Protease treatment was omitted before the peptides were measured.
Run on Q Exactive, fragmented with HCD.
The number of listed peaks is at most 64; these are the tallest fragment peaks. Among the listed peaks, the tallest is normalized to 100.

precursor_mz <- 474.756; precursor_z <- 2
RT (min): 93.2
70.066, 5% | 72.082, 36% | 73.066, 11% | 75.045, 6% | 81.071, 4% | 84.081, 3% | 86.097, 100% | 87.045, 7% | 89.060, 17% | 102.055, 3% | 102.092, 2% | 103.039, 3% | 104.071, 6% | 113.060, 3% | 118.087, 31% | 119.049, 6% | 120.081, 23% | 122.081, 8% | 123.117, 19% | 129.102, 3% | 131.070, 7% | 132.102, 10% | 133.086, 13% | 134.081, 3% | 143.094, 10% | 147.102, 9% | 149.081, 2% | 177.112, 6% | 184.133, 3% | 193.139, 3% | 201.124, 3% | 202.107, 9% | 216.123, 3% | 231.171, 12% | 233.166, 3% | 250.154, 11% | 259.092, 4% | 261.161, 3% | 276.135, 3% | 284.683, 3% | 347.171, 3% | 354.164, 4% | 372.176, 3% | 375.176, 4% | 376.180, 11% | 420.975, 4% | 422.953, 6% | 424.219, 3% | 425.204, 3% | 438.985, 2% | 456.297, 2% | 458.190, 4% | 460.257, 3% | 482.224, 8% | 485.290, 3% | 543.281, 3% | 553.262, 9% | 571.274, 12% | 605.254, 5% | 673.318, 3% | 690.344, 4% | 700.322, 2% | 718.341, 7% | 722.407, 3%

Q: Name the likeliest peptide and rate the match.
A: EEIAGAFLV, high

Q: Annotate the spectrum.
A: imm(V) (72.082), imm(L/I) (86.097), a1 (102.055), y1 (118.087), imm(F) (120.081), y2 (231.171), FL-CO internal (233.166), b2 (259.092), FL internal (261.161), GAF internal (276.135), AGAF internal (347.171), b3-H2O (354.164), b3 (372.176), b4-H2O (425.204), b5-H2O (482.224), a6 (543.281), b6-H2O (553.262), b6 (571.274), a7 (690.344), b7 (718.341)

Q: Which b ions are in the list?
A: b2, b3, b6 and b7.

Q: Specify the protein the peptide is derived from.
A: FIGNL1-interacting regulator of recombination and mitosis (FIRRM, Q9NSG2), residues 300 to 308.

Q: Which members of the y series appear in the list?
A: y1 and y2.